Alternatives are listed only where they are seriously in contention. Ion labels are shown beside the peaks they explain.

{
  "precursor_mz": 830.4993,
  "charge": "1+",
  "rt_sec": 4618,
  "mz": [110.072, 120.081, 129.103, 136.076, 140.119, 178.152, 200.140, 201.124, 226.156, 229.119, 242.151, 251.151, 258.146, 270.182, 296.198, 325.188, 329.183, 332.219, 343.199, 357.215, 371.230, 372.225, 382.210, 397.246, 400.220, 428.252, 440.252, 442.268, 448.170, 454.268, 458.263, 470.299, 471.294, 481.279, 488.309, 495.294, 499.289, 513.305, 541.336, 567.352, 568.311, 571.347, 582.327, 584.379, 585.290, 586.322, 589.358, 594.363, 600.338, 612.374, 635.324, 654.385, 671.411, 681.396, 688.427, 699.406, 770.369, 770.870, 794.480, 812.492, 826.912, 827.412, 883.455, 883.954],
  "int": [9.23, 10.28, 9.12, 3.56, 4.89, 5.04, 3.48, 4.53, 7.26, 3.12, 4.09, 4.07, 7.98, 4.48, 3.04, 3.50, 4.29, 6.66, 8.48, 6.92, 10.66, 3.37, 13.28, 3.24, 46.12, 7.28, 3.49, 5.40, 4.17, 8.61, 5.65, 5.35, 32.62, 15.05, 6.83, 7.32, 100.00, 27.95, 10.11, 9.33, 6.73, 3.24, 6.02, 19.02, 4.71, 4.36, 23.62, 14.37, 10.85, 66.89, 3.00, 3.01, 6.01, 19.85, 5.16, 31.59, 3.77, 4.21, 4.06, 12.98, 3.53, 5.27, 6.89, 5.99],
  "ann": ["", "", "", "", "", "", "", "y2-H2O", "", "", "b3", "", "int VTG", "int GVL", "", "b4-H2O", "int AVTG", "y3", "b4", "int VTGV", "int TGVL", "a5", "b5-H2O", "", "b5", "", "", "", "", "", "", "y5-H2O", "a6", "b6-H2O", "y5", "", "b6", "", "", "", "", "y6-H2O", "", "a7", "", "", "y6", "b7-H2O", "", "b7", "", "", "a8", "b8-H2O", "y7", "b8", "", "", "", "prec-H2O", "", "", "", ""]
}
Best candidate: AAVTGVLSL
Probability: 0.99
Mods: none
Chemical formula: C37H67N9O12
Calculated mass: 829.4909 Da
Precursor error: +1.3 ppm
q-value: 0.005
Protein match: DISP complex protein LRCH3 (LRCH3, Q96II8)
Position in protein: 56-64
Observed mass: 829.492 Da
Order not shown by the fragments: none

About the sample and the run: The material is from Homo sapiens. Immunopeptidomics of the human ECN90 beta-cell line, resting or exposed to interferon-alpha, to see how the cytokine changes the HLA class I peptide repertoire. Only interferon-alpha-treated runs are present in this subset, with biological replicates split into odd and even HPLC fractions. HLA-I immunoprecipitation with W6/32 antibody, peptides eluted in 10% acetic acid, fractionated by RP-HPLC (odd/even pools), analysed on Ultimate 3000 RSLCnano with Fusion Lumos, C18 column, DDA, label-free. Conditions of this sample: strain: ECN90 beta-cell line; material: pancreatic beta cells; treatment: interferon-alpha; fraction: even HPLC fractions pool. Sample preparation did not include digestion with a protease.